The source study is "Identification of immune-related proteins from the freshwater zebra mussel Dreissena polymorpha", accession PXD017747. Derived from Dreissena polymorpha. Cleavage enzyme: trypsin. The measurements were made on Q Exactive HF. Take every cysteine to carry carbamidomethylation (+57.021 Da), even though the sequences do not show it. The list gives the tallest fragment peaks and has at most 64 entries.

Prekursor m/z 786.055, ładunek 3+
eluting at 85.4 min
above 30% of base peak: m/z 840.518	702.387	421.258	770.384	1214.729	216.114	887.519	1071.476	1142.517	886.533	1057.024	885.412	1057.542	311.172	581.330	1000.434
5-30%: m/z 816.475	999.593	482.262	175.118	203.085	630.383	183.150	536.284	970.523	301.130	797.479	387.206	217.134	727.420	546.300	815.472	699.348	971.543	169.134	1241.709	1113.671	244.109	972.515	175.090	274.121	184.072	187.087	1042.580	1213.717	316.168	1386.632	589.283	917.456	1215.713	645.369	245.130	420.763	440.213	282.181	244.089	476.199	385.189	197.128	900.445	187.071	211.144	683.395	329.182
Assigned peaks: 421.258 y3+; 770.384 y6+; 216.114 a2+; 1071.476 y9+; 1142.517 y10+; 1057.024 y18++; 885.412 y7+; 1000.434 y8+; 175.118 y1+; 536.284 y4+; 970.523 b8+; 301.130 b3+; 387.206 internal PFAA; 699.348 y5+; 244.109 b2+; 316.168 internal PFA; 1386.632 y12+; 385.189 internal PW[Trp->Kynurenin]P; 683.395 b6+
Best candidate: GWGIIRPW[Trp->Kynurenin]PFAADDAYDVFR (85%)
PTMs: oxidation to kynurenine on W8
Elemental formula: C112H154N28O29
Calculated monoisotopic mass: 2355.1437 Da
Bonds covered: 13 of 19
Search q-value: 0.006
Source protein: Uncharacterized protein (DPMN_108715, A0A9D4K9F4)
Precursor neutral mass: 2355.143 Da